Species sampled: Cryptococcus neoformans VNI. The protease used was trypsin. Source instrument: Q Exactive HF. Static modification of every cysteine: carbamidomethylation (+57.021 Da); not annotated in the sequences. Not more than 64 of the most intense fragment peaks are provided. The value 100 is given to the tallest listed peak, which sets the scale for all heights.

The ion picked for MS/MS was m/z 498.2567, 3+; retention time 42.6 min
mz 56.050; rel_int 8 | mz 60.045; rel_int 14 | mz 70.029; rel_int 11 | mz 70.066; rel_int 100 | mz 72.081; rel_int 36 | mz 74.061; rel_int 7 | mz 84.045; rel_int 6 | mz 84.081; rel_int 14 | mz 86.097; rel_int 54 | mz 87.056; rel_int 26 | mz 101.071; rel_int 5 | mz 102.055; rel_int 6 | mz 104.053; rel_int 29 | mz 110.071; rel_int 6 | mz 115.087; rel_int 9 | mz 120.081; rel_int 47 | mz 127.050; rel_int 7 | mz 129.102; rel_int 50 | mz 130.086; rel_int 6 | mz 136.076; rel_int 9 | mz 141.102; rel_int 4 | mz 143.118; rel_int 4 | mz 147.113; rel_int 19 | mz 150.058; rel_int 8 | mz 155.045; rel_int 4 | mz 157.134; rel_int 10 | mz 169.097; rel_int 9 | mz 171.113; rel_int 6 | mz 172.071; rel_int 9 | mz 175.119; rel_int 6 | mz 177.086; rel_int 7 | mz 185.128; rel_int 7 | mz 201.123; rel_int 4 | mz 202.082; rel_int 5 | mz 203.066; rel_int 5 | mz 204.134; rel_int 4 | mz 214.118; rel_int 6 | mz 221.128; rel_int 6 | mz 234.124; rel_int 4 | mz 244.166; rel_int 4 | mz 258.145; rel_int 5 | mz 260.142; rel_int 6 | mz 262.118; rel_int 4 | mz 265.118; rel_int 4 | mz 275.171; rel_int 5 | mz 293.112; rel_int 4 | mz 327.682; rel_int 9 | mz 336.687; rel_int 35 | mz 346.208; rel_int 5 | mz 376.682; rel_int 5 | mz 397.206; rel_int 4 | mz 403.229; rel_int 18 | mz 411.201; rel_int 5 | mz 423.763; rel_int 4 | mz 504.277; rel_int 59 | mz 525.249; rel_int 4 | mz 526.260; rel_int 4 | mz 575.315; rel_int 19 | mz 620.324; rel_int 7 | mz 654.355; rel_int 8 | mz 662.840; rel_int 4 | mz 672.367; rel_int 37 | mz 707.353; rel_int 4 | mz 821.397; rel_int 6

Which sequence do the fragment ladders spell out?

Taking the precursor at m/z 498.2567 with its charge of 3+, we get a neutral mass of 1491.748 Da.

Beginning at water plus a proton (19.018), read the y ions from the C-terminus:
y1 147.113: +128.095 = K
y2 275.171: +128.058 = Q
y3 346.208: +71.037 = A
y4 403.229: +57.021 = G
y5 504.277: +101.048 = T
y6 575.315: +71.038 = A
y7 672.367: +97.052 = P
Difference between MH+ and the last y ion: 820.39 = a gap, not read here

Start at 1.007 (a proton) and follow the b series from the N-terminus:
b2 260.142: +259.135 = a gap that fits K + M (order open)
b ion 620.324: +360.182 = a gap, not read here
b ion 707.353: +87.029 = S
b ion 821.397: +114.044 = N

So far the sequence reads [259.135][360.182]SNPATGAQK, with masses in place of the unread parts.

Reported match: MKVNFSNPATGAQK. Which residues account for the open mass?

MK weighs 259.135, for the gap of 259.135.
VNF weighs 360.180, for the gap of 360.182.
Total: 1491.750 Da calculated, 1491.748 Da from the precursor.

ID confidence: almost certain
Labelled peaks: imm. P at 70.066; y5 at 504.277; y1-H2O at 129.102; imm. F at 120.081; y7 at 672.367; imm. V at 72.081; y7++ at 336.687; imm. M at 104.053; imm. N at 87.056; y6 at 575.315; y1 at 147.113; y4 at 403.229; imm. K-NH3 at 84.081; imm. S at 60.045; y7-H2O++ at 327.682; int PA at 169.097; y7-H2O at 654.355; y1++ at 74.061; b5 at 620.324; y1-NH3 at 130.086; b7 at 821.397; int VN at 214.118; imm. Q-NH3 at 84.045; b2 at 260.142; b7++ at 411.201; y2-NH3 at 258.145; int SN at 202.082; y3 at 346.208; imm. Q at 101.071; y2 at 275.171; int PA-CO at 141.102; int PATGAQ at 526.260; int NF at 262.118; b6 at 707.353; int NF-CO at 234.124